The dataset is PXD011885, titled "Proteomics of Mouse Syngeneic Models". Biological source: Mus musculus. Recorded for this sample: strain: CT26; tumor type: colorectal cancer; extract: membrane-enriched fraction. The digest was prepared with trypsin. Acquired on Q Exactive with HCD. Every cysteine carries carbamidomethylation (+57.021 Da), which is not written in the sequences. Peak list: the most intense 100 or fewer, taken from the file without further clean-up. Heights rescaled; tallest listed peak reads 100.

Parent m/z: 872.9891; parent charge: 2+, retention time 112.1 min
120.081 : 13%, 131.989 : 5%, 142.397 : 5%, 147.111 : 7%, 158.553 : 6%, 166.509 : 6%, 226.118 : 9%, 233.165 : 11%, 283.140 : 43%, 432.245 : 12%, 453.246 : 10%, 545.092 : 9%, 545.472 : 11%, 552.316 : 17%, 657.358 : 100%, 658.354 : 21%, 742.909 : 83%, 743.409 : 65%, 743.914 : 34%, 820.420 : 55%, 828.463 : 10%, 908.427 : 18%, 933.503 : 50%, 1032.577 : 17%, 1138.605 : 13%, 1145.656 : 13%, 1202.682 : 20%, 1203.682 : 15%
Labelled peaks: 147.11 = y1, 432.25 = y4, 657.36 = y6, 820.42 = y7, 933.50 = y8, 1032.58 = y9, 1145.66 = y10, 1202.68 = y11, 742.91 = y14^2, 233.17 = a2, 226.12 = internal PQ, 283.14 = internal PGQ, 453.25 = internal PGQGL, 552.32 = internal PGQGLV, 120.08 = immonium F, 743.41 = y14^2 M+1, 743.91 = y14^2 M+2, 1203.68 = y11 M+1
Sequence: FLPGQGLVLYPQIGDK [high, 99%]
Molecular formula: C83H129N19O22 | Monoisotopic mass: 1743.9560 Da | Error: +4.4 ppm | Explained intensity: 85% | Bond coverage: 9 of 15 | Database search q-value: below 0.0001 | Species: Mus musculus | Precursor neutral mass: 1743.964 Da